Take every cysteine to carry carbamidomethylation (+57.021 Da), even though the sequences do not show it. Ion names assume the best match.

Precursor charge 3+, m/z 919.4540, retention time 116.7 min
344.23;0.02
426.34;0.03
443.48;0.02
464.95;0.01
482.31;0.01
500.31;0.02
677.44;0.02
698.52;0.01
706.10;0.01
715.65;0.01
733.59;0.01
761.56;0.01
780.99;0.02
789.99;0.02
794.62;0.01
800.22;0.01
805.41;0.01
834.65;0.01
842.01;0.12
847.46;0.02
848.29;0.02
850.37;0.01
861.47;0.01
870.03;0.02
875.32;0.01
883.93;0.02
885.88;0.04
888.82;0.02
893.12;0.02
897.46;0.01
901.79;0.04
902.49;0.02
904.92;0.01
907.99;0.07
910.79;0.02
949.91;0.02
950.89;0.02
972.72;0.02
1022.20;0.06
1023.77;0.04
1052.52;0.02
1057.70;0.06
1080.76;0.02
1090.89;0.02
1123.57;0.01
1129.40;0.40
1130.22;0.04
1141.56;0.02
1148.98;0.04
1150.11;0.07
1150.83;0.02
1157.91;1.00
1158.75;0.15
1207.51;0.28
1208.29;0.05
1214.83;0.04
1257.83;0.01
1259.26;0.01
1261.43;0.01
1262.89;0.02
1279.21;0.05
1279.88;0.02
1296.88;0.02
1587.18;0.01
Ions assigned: 1057.70: y8, 885.88: y15 2+, 949.91: y16 2+, 1023.77: y17 2+, 1129.40: y19 2+, 1157.91: y20 2+, 1207.51: y21 2+, 344.23: b4, 500.31: b6, 426.34: b5-NH3, 1296.88: b24-H2O 2+
Putative peptide: SGAQVGPNFEGINSEVLEYDEVFKK - fairly high
Modifications: none | Elemental formula: C123H186N30O42 | Theoretical neutral mass: 2755.3341 Da | Error: +2.2 ppm | Explained intensity: 58% | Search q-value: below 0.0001 | Species: Staphylococcus aureus | Observed mass: 2755.340 Da | Order taken from the database: S1-Q4, P7-N8, G11-L17, E18-K25

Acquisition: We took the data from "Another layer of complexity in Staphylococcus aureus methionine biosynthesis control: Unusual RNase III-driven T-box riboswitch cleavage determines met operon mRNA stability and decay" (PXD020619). The specimen is from Staphylococcus aureus subsp. aureus str. Newman. Cleaved with trypsin. MS2 fragmentation method: CID. Fragment tolerance: 0.5 m/z.